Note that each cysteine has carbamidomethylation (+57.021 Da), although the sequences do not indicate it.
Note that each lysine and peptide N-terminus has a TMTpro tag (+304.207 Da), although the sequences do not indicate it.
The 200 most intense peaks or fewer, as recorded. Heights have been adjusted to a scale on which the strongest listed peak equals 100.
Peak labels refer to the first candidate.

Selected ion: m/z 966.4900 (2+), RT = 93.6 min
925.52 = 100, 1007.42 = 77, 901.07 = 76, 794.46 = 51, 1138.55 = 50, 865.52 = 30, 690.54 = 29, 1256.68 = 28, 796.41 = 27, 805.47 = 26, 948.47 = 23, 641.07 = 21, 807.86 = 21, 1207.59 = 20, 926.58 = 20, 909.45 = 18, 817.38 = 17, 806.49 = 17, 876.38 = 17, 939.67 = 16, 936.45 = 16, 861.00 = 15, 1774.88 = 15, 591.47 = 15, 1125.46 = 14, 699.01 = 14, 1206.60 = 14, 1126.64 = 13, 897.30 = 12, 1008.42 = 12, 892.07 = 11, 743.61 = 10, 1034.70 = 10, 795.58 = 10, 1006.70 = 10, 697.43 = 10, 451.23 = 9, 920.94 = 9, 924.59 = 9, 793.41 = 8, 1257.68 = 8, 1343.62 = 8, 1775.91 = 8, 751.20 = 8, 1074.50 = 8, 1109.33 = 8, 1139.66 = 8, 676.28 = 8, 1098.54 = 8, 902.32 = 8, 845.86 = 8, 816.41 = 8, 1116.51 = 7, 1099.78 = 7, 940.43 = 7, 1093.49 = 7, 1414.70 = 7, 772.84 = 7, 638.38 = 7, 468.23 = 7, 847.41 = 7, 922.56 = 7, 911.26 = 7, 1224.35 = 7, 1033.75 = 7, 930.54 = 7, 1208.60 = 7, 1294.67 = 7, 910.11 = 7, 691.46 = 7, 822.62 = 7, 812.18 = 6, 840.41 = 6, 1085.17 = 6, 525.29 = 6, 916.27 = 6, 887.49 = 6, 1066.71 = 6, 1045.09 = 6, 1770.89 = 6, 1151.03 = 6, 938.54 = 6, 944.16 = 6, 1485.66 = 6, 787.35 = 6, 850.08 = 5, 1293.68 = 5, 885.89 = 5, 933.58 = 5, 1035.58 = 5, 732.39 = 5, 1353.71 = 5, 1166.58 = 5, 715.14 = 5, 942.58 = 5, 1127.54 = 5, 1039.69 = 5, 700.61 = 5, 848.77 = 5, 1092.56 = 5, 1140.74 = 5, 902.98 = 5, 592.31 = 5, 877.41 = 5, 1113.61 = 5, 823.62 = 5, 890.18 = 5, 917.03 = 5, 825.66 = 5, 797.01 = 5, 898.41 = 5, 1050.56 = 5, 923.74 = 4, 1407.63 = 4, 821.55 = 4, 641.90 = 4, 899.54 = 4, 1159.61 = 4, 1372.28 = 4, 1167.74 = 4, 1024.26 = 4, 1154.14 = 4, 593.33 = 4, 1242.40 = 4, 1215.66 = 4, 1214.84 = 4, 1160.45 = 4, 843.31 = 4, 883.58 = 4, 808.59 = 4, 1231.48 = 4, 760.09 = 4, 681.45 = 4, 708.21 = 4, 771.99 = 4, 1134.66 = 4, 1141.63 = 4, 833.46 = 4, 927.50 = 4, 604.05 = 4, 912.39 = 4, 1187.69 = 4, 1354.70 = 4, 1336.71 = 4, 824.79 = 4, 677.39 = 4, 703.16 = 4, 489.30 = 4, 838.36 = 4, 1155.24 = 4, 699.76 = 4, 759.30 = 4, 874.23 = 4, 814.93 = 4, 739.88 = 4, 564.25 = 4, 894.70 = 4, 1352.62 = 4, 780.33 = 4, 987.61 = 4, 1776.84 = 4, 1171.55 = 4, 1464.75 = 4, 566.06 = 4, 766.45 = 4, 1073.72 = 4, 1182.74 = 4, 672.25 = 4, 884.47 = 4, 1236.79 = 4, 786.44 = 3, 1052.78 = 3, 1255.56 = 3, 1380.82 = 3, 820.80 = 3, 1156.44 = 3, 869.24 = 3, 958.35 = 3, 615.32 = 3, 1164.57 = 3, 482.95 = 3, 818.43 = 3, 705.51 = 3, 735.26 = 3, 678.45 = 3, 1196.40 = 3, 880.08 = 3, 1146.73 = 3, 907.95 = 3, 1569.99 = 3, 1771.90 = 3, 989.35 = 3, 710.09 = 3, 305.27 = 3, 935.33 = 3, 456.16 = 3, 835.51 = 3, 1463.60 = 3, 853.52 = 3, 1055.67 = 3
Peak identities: 676.28 = y7, 1007.42 = y10, 1138.55 = y11, 1294.67 = y13, 1407.63 = y14, 525.29 = b2, 638.38 = b3, 794.46 = b5, 925.52 = b6, 1256.68 = b9, 1343.62 = b10, 1414.70 = b11, 766.45 = a5, 795.58 = b5 M+1, 926.58 = b6 M+1, 1008.42 = y10 M+1, 1139.66 = y11 M+1, 1257.68 = b9 M+1
Suggested sequence: GYLGVMPAYSAAEDAL, 99%
Modifications: only the fixed ones
Molecular formula: C81[13C]7H135N17[15N]2O27S
Calculated monoisotopic mass: 1930.9671 Da
Share of listed intensity explained: 25%
Bonds covered: 7 of 15
Protein: Ketimine reductase mu-crystallin (CRYM, Q14894)
Residues: 57-72
Neutral mass: 1930.965 Da

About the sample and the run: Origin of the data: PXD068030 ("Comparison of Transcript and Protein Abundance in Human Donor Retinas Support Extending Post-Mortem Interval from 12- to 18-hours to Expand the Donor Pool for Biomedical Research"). The biological material was derived from Homo sapiens. The sample: material: retina (macular punch inferior to fovea); mixed in multiplex: post-mortem interval 12 h and 18 h, 7 donors; fraction: high pH fraction 24% acetonitrile. enzyme=trypsin. Instrument and fragmentation method: Orbitrap Eclipse, CID. Expect fragment mass errors of up to 0.5 m/z.